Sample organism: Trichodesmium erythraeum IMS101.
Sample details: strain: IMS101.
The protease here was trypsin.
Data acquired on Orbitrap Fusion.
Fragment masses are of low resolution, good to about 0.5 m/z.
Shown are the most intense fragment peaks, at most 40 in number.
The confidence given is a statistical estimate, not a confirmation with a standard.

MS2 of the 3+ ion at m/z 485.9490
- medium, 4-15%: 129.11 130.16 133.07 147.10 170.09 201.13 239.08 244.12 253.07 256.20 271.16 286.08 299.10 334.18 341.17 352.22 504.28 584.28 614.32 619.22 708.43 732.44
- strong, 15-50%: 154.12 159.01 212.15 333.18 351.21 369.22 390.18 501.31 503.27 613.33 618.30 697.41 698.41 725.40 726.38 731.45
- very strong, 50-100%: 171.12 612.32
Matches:
1) VRIDQLLDLGWK (near certain)
Modified residues: none
Formula: C67H110N18O18
Cleavages seen: 9 of 11
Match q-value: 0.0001
Protein match: NAD(P)H-quinone oxidoreductase subunit 1 (ndhA, Q115G5)
Taxon: Trichodesmium erythraeum
Precursor neutral mass: 1454.825 Da
Stretches of unproven order: V1-R2, D4-Q5
Marked peaks:
612.32 → b5
725.40 → b6
618.30 → y5
503.27 → y4
731.45 → y6
613.33 → b5 isotope
390.18 → y3
333.18 → y2
351.21 → b3-H2O
159.01 → immonium W
726.38 → b6 isotope
369.22 → b3
619.22 → y5 isotope
147.10 → y1
239.08 → b2-NH3
732.44 → y6 isotope
256.20 → b2
341.17 → a3
130.16 → y1-NH3
504.28 → y4 isotope
708.43 → b6-NH3
584.28 → a5